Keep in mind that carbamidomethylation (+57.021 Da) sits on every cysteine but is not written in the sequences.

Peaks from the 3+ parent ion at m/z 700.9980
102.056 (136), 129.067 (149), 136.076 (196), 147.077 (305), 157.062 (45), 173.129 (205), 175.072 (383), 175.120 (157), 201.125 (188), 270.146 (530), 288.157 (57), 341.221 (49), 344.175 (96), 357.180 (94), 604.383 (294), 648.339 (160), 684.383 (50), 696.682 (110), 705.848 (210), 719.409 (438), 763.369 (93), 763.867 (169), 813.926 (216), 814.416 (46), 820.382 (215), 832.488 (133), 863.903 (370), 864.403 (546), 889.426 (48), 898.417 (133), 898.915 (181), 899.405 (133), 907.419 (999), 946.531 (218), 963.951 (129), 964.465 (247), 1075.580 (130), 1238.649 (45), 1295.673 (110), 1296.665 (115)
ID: SSLSSNDDGYENIDSLTRK
Probability correct: 99%
Lower-ranked matches: -
Molecular formula: C85H137N25O37; Calculated monoisotopic mass: 2099.9607 Da; Matched intensity: 84%; Cleavages seen: 13 of 18; Protein: Germinal center-associated signaling and motility-like protein (GCSAML, Q5JQS6); Residues: 80-98; Protein's organism: Homo sapiens; Measured neutral mass: 2099.972 Da; Order taken from the database: S15-K19
Assigned peaks: 102.056 [imm(E)], 136.076 [imm(Y)], 147.077 [a2], 157.062 [b2-H2O], 173.129 [int. SL-CO], 175.072 [b2], 201.125 [int. SL], 270.146 [b3-H2O], 288.157 [b3], 357.180 [b4-H2O], 604.383 [y5], 648.339 [y11++], 705.848 [y12++], 719.409 [y6], 763.369 [y13++], 763.867 [y13++ isotope], 820.382 [y14++], 832.488 [y7], 863.903 [y15++], 864.403 [y15++ isotope], 898.417 [y16-H2O++], 898.915 [y16-NH3++], 907.419 [y16++], 946.531 [y8], 963.951 [y17++], 1075.580 [y9], 1238.649 [y10], 1295.673 [y11], 1296.665 [y11 isotope]

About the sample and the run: The biological material was derived from Homo sapiens. Protein digestion was performed with trypsin. Tandem mass spectra were obtained by HCD.